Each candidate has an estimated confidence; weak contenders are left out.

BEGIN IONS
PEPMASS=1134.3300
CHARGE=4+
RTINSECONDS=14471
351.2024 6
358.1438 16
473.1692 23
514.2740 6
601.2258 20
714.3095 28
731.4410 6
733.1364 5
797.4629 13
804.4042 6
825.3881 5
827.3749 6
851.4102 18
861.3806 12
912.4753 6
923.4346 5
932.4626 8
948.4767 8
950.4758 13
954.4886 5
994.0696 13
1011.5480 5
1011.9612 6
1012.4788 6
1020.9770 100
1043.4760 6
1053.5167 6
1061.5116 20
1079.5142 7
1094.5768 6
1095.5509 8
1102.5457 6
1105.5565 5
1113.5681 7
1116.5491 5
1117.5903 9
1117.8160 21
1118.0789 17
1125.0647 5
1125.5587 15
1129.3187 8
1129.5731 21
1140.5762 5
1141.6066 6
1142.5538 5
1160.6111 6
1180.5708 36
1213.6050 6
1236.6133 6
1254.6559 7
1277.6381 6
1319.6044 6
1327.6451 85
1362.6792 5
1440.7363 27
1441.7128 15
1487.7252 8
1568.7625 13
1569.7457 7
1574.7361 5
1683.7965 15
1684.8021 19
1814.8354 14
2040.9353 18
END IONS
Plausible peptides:
1) (carb)-RLSALDNLLNHSSMFLKGARLIPEMDQIFTEVEMTTLEK | 0.90
Mods: carbamylation on the N-terminus; From protein: Hypoxia up-regulated protein 1 (HYOU1, Q9Y4L1); Protein's organism: Homo sapiens; Precursor neutral mass: 4533.291 Da; Residues the ladder does not order: R1-I22, P23-E24, E33-K39
Peak identities:
851.4102 → y7
950.4758 → y8
1079.5142 → y9
1180.5708 → y10
1327.6451 → y11
1440.7363 → y12
1568.7625 → y13
1683.7965 → y14
1814.8354 → y15
2040.9353 → y17
1020.9770 → y17++
932.4626 → y8-H2O
1061.5116 → y9-H2O
1011.9612 → y17-H2O++
1012.4788 → y17-NH3++
1125.0647 → y19-H2O++
1125.5587 → y19-NH3++
473.1692 → internal-PEMD
601.2258 → internal-PEMDQ
714.3095 → internal-PEMDQI
1684.8021 → y14 13C

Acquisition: organism=Homo sapiens. The study asks which proteins and pathways depend on ARID1A status in ovarian clear cell carcinoma cell lines. ARID1A wild-type OVCA429 cells with or without CRISPR knockout of ARID1A, and ARID1A-mutant OVISE cells with or without doxycycline-induced wild-type ARID1A expression, were compared by label-free proteomics in biological triplicates. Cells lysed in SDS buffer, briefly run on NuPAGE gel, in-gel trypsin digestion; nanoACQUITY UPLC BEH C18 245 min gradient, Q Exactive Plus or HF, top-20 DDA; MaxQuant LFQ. Sample details: strain: OVISE; material: cultured cells; genotype: ARID1A mutant with tet-inducible wild-type ARID1A; treatment: doxycycline (ARID1A induction); dose: 1 µg/ml; time: 96 h; medium: RPMI 1640 with 10% fetal calf serum. The data were collected using HCD fragmentation.